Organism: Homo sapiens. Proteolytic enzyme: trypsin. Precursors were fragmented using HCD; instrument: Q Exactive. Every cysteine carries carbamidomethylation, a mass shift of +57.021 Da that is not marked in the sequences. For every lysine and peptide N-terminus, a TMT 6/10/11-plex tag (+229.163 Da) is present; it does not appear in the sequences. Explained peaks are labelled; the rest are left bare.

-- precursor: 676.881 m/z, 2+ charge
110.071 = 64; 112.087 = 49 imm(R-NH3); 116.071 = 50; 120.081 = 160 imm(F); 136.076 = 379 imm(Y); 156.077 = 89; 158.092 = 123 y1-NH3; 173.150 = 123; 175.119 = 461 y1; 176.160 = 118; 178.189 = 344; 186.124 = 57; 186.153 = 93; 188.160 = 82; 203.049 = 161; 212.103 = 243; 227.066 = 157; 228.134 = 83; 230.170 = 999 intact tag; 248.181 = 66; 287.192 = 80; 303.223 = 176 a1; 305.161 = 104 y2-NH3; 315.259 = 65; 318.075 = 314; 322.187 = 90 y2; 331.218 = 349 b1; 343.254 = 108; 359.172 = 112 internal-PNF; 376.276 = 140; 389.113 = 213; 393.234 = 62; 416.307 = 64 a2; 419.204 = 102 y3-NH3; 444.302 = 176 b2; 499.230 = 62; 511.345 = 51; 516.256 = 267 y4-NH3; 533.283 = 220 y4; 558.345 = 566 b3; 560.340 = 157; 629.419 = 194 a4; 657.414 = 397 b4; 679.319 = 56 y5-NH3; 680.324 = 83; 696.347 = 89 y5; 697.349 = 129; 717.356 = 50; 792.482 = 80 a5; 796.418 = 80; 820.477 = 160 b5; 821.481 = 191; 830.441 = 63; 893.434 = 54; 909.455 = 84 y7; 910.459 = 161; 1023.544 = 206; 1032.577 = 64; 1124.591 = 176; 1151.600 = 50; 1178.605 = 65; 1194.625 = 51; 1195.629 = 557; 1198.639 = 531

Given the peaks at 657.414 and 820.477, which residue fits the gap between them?
The gap is 163.063, which matches tyrosine (Y), residue mass 163.063.

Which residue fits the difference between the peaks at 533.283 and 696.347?
A residue mass of 163.063, that of tyrosine (Y), matches the observed gap of 163.064.

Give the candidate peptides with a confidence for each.
TINVYPNFR, 99%

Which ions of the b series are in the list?
b1, b2, b3, b4 and b5.

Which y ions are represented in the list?
y1, y2, y4, y5 and y7.

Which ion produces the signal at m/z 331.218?
m/z 331.218, ion b1, the first residue (T), charge 1+.

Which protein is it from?
NADH dehydrogenase [ubiquinone] 1 beta subcomplex subunit 4 (NDUFB4, O95168), residues 73 to 81.